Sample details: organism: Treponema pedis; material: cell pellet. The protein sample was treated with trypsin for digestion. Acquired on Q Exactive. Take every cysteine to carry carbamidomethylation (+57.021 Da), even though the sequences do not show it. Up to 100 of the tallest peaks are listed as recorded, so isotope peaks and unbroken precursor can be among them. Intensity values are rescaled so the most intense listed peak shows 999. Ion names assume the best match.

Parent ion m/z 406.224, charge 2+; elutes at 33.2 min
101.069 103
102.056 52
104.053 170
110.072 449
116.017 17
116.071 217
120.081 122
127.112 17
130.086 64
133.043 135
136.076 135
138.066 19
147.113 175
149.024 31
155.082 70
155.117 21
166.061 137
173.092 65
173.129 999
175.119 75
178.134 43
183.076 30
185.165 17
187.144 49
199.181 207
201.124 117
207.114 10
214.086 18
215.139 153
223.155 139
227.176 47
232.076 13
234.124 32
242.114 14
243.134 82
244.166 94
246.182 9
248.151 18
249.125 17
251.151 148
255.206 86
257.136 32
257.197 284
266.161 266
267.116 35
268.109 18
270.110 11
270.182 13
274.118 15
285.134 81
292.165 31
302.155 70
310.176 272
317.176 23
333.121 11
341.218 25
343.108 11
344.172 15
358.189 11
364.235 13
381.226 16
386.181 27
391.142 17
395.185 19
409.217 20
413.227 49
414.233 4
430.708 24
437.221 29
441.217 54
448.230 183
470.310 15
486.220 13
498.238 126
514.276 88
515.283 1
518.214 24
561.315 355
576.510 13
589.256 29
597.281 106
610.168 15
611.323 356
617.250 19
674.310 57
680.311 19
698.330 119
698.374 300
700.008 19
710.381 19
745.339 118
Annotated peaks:
147.113: y1
310.176: y2
441.217: y3
498.238: y4
611.323: y5
201.124: b2
130.086: y1-NH3
292.165: y2-H2O
173.129: a2
270.182: internal VLG
302.155: internal LGM
104.053: immonium M
136.076: immonium Y
Possible identities: {"TVLGMYK": "high"}
Modifications: none; Chemical formula: C37H62N8O10S; Intensity explained: 33%; Backbone bonds with an ion: 5 of 6; Source protein: Oligopeptide ABC transporter ATPase (ykfD, S5ZPN4); Residues: 58-64